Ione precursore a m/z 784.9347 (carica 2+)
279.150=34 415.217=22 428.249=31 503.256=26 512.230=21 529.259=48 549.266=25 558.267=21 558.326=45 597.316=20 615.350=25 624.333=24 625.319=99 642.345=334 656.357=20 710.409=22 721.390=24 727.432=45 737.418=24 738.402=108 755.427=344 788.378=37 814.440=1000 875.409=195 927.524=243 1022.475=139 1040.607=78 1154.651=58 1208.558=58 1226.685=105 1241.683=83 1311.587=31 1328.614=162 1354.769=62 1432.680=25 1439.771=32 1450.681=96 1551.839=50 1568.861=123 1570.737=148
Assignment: DVLSNLIPK(hib)EQAR
Conf.: good, 90%
Modified residues: hydroxyisobutyrylation on K9; Chemical formula: C68H117N19O23; Theoretical neutral mass: 1567.8570 Da; Precursor mass error: -1.4 ppm; Bonds covered: 7 of 12; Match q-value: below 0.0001; From protein: Citrate synthase, mitochondrial (Cs, Q9CZU6); Protein positions: 35-47; Order not fixed by the main ion series: D1-V2, P8-K9, E10-R13
Peak assignments:
279.150=34 [unknown] 415.217=22 [b4] 428.249=31 [internal LSNL] 503.256=26 [y4] 512.230=21 [b5-NH3] 529.259=48 [b5] 549.266=25 [unknown] 558.267=21 [unknown] 558.326=45 [unknown] 597.316=20 [unknown] 615.350=25 [unknown] 624.333=24 [b6-H2O] 625.319=99 [b6-NH3] 642.345=334 [b6] 656.357=20 [unknown] 710.409=22 [unknown] 721.390=24 [unknown] 727.432=45 [a7] 737.418=24 [b7-H2O] 738.402=108 [b7-NH3] 755.427=344 [b7] 788.378=37 [unknown] 814.440=1000 [y6] 875.409=195 [unknown] 927.524=243 [y7] 1022.475=139 [unknown] 1040.607=78 [y8] 1154.651=58 [y9] 1208.558=58 [unknown] 1226.685=105 [unknown] 1241.683=83 [y10] 1311.587=31 [unknown] 1328.614=162 [unknown] 1354.769=62 [y11] 1432.680=25 [unknown] 1439.771=32 [unknown] 1450.681=96 [unknown] 1551.839=50 [unknown] 1568.861=123 [parent] 1570.737=148 [unknown]

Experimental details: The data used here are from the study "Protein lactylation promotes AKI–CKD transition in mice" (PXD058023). Species sampled: Mus musculus. The sample: material: kidney. Protein digestion was performed with trypsin. MS used: timsTOF Pro. Where isotope peaks gave a fragment's charge, it was converted to its singly charged m/z.